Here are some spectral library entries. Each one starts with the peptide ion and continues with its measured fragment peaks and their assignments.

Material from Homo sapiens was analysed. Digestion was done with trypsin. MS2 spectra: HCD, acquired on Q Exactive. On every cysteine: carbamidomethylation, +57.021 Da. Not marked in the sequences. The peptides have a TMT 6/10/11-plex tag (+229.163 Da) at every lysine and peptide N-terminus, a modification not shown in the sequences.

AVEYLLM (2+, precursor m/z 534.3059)
* [101.372 4]
* [102.056 5] (E immonium)
* [103.076 17]
* [104.053 8] (M immonium)
* [105.158 4]
* [110.071 15]
* [115.335 4]
* [120.081 26]
* [133.032 5]
* [133.086 5]
* [135.427 4]
* [136.076 22] (Y immonium)
* [147.102 6]
* [148.280 3]
* [150.059 14] (y(1)+)
* [175.119 8]
* [186.504 3]
* [230.170 20] (tag ion)
* [239.092 4]
* [263.142 6] (y(2)+)
* [273.213 5] (a(1)+)
* [301.207 21] (b(1)+)
* [345.198 14]
* [376.277 16]
* [400.277 14] (b(2)+)
* [458.284 4]
* [463.834 3]
* [475.039 4]
* [501.326 7] (a(3)+)
* [504.772 5]
* [529.320 100] (b(3)+)
* [561.534 4]
* [664.384 23] (a(4)+)
* [691.381 6]
* [692.382 87] (b(4)+)
* [777.473 4] (a(5)+)
* [805.463 18] (b(5)+)
* [903.569 3]
Confidence: near certain, 99%

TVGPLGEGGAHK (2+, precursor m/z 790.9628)
* [110.072 10] (H immonium)
* [173.149 9]
* [175.157 7]
* [176.160 8]
* [188.161 8]
* [197.739 6]
* [197.801 7]
* [197.865 4]
* [229.167 4]
* [230.171 100] (tag ion)
* [248.182 5]
* [287.193 11]
* [303.224 19] (a(1)+)
* [313.210 4]
* [331.219 65] (b(1)+)
* [376.277 53] (y(1)+)
* [386.261 3]
* [402.292 20] (a(2)+)
* [412.278 5] (b(2)-H2O+)
* [430.287 43] (b(2)+)
* [487.309 34] (b(3)+)
* [513.336 33] (y(2)+)
* [547.813 6] (y(9)++)
* [576.325 7] (y(10)++)
* [584.369 11]
* [612.336 5]
* [641.395 13] (y(4)+)
* [669.455 12] (a(5)+)
* [697.451 14] (b(5)+)
* [698.417 33] (y(5)+)
* [712.403 5]
* [713.404 6]
* [754.471 8] (b(6)+)
* [759.923 10]
* [768.952 3]
* [781.961 19] (p-H2O++)
* [782.951 6]
* [794.388 3]
* [827.460 8] (y(6)+)
* [855.517 5] (a(7)+)
* [883.511 18] (b(7)+)
* [884.486 38] (y(7)+)
* [940.526 6] (b(8)+)
* [994.521 4]
* [996.538 3]
* [997.552 21] (b(9)+)
* [1040.592 7] (a(10)+)
* [1068.594 18] (b(10)+)
* [1094.619 28] (y(9)+)
* [1133.628 5] (y(10)-H2O+)
* [1151.640 46] (y(10)+)
* [1177.647 8]
* [1205.644 15] (b(11)+)
* [1223.659 9]
* [1250.708 20] (y(11)+)
* [1351.765 12]
* [1352.750 9]
* [1361.698 5]
* [1405.763 5]
* [1406.784 7]
* [1407.765 5]
* [1422.801 20]
* [1423.790 46]
* [1426.798 36]
Confidence: near certain, 99%

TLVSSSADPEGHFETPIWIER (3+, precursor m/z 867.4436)
* [101.072 7]
* [102.056 6] (E immonium)
* [110.072 100] (H immonium)
* [120.081 22] (F immonium)
* [136.076 24]
* [159.092 11] (W immonium)
* [167.093 14] (internal GH-CO)
* [175.119 27] (y(1)+)
* [195.089 15] (internal GH)
* [199.108 8] (internal TP)
* [213.088 9] (internal DP)
* [227.103 17] (internal PE)
* [230.171 59] (tag ion)
* [239.115 7]
* [284.125 12] (internal ADP)
* [285.135 7] (internal HF)
* [331.218 15] (b(1)+)
* [345.197 22]
* [376.277 49]
* [393.188 10]
* [417.247 6] (y(3)+)
* [421.182 9] (internal PEGH)
* [430.288 8]
* [444.304 22] (b(2)+)
* [458.282 22]
* [475.346 8]
* [477.324 19]
* [543.372 26] (b(3)+)
* [590.411 17]
* [603.327 11] (y(4)+)
* [630.408 15] (b(4)+)
* [656.391 7]
* [691.457 22]
* [691.862 9]
* [692.471 7]
* [705.858 7] (b(12)++)
* [706.352 7]
* [717.437 9] (b(5)+)
* [762.423 6]
* [770.430 7]
* [771.438 8]
* [804.467 11] (b(6)+)
* [805.904 9] (y(13)++)
* [806.398 12]
* [813.465 33] (y(6)+)
* [828.530 10]
* [829.520 6]
* [847.468 6]
* [848.454 8]
* [857.462 17]
* [860.412 9]
* [870.481 7]
* [875.511 10] (b(7)+)
* [914.509 20] (y(7)+)
* [929.570 8]
* [973.508 6]
* [990.533 77] (b(8)+)
* [1043.551 33] (y(8)+)
* [1083.546 7] (b(18)-H2O++)
* [1190.625 41] (y(9)+)
* [1216.623 6] (b(10)+)
* [1273.643 13] (b(11)+)
* [1384.713 8] (y(11)+)
* [1385.696 8]
Confidence: near certain, 99%

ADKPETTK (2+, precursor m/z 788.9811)
* [155.126 5]
* [156.124 3]
* [157.133 3]
* [158.131 7]
* [173.150 4]
* [175.156 6]
* [186.154 3]
* [188.160 9]
* [197.305 3]
* [229.168 4]
* [230.170 100] (tag ion)
* [273.212 7] (a(1)+)
* [301.208 9] (b(1)+)
* [313.245 4]
* [330.271 4]
* [376.276 19] (y(1)+)
* [416.235 43] (b(2)+)
* [433.262 3]
* [455.319 4] (internal KP)
* [473.296 3] (internal DK)
* [477.325 11] (y(2)+)
* [578.372 15] (y(3)+)
* [580.865 3]
* [581.367 54] (y(6)++)
* [610.351 3]
* [616.368 4]
* [619.379 3]
* [638.881 5] (y(7)++)
* [647.346 3]
* [707.417 4] (y(4)+)
* [709.915 3]
* [710.417 8]
* [745.499 11] (a(3)+)
* [766.967 9]
* [773.493 31] (b(3)+)
* [779.976 6] (p-H2O++)
* [786.460 3] (y(5)-H2O+)
* [804.467 50] (y(5)+)
* [971.595 4] (a(5)+)
* [999.591 8] (b(5)+)
* [1003.598 6]
* [1004.600 14]
* [1007.610 7]
* [1100.641 5] (b(6)+)
* [1101.627 3]
* [1161.728 21] (y(6)+)
* [1163.726 3]
* [1190.666 3]
* [1191.656 3]
* [1201.680 3] (b(7)+)
* [1219.690 6]
* [1262.714 4]
* [1263.696 4]
* [1276.755 4] (y(7)+)
* [1347.782 10]
* [1349.777 3]
* [1375.798 3]
* [1376.800 3]
* [1401.812 6]
* [1402.808 8]
* [1403.794 4]
* [1404.807 5]
* [1418.832 23]
* [1419.830 72]
Confidence: near certain, 99%

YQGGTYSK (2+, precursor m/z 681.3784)
* [110.072 9]
* [136.076 4] (Y immonium)
* [143.082 3]
* [155.082 9]
* [171.077 6]
* [173.150 4]
* [175.119 3]
* [175.156 4]
* [176.160 6]
* [186.154 4]
* [188.160 11]
* [226.119 3]
* [229.167 3]
* [230.171 100] (tag ion)
* [248.181 3]
* [273.213 9]
* [301.208 19]
* [343.256 4]
* [365.239 10] (a(1)+)
* [376.276 22] (y(1)+)
* [386.301 4]
* [393.234 15] (b(1)+)
* [414.291 7]
* [416.232 4]
* [433.299 10]
* [447.314 5]
* [463.309 10] (y(2)+)
* [493.299 4] (a(2)+)
* [504.335 8]
* [521.294 9] (b(2)+)
* [530.279 3]
* [543.336 9]
* [578.315 3] (b(3)+)
* [587.298 5]
* [601.384 7]
* [626.371 6] (y(3)+)
* [635.330 3] (b(4)+)
* [646.334 6]
* [656.325 3]
* [658.413 9]
* [671.901 5]
* [674.330 10]
* [708.388 4] (a(5)+)
* [736.385 6] (b(5)+)
* [759.460 4]
* [760.463 4]
* [784.446 5] (y(5)+)
* [816.483 5]
* [817.485 9]
* [841.461 10] (y(6)+)
* [844.395 3]
* [871.452 4] (a(6)+)
* [899.447 6] (b(6)+)
* [913.504 3]
* [946.523 4]
* [969.519 7] (y(7)+)
* [1130.654 4]
* [1132.589 5]
* [1185.674 4]
* [1186.645 4]
* [1201.695 6]
* [1202.692 13]
* [1203.656 19]
* [1204.638 28]
Confidence: near certain, 99%

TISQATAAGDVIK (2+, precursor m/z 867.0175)
* [110.072 10]
* [173.150 12]
* [175.120 13]
* [175.157 8]
* [176.160 10]
* [186.153 4]
* [188.160 12]
* [230.171 100] (tag ion)
* [248.181 17]
* [262.152 7]
* [272.173 41]
* [287.193 3]
* [303.223 12] (a(1)+)
* [329.242 4]
* [331.219 57] (b(1)+)
* [345.198 3]
* [359.248 3] (y(1)-NH3+)
* [376.277 75] (y(1)+)
* [416.307 13] (a(2)+)
* [426.293 4] (b(2)-H2O+)
* [430.288 6]
* [444.304 27] (b(2)+)
* [473.331 8]
* [489.362 25] (y(2)+)
* [503.340 3] (a(3)+)
* [513.328 3] (b(3)-H2O+)
* [530.345 3]
* [531.337 21] (b(3)+)
* [548.369 6]
* [574.268 4]
* [588.430 47] (y(3)+)
* [631.402 11] (a(4)+)
* [641.390 4] (b(4)-H2O+)
* [649.887 4]
* [659.394 31] (b(4)+)
* [702.444 7]
* [703.458 9] (y(4)+)
* [730.433 30] (b(5)+)
* [760.474 22] (y(5)+)
* [787.455 7]
* [831.500 38]
* [835.477 4]
* [858.012 11] (p-H2O++)
* [858.501 13] (p-NH3++)
* [884.513 8] (b(7)-H2O+)
* [902.528 32] (b(7)+)
* [903.549 13]
* [973.552 14] (b(8)+)
* [1003.601 21] (y(8)+)
* [1074.638 18] (y(9)+)
* [1145.606 42] (b(10)+)
* [1202.680 9] (y(10)+)
* [1244.665 16] (b(11)+)
* [1289.733 21] (y(11)+)
* [1290.715 9]
* [1298.765 4]
* [1357.745 9] (b(12)+)
* [1402.801 9] (y(12)+)
* [1462.720 9]
* [1503.844 3]
* [1559.890 3]
* [1574.881 12]
* [1575.897 30]
* [1579.888 7]
Confidence: near certain, 99%